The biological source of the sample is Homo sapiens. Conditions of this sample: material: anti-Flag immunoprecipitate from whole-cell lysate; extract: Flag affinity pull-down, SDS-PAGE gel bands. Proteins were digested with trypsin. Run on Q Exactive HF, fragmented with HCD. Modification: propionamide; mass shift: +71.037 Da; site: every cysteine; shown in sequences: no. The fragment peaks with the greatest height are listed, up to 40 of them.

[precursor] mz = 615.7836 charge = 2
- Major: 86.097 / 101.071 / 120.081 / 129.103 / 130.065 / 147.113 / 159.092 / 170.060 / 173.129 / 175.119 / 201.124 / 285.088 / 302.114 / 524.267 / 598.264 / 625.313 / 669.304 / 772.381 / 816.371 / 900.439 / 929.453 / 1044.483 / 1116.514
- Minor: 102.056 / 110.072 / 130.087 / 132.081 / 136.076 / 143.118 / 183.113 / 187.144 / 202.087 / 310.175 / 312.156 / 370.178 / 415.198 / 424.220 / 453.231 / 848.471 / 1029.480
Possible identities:
1. WDLFACNYK | 99%
PTMs: only the fixed ones; Formula: C58H79N13O15S; Precursor mass error: -1.0 ppm; Matched intensity: 55%; From protein: Cohesin subunit SA-2 (STAG2, Q8N3U4); Residues: 706-714; Taxon: Homo sapiens; Observed mass: 1229.553 Da; Residues whose order the peaks leave open: none
Peak labels:
- imm(L/I), 86.10
- imm(F), 120.08
- y1-H2O, 129.10
- y1-NH3, 130.09
- imm(Y), 136.08
- y1, 147.11
- imm(W), 159.09
- b2, 302.11
- y2, 310.18
- b3, 415.20
- y3, 424.22
- y4, 598.26
- y5, 669.30
- y6, 816.37
- y7, 929.45
- y8, 1044.48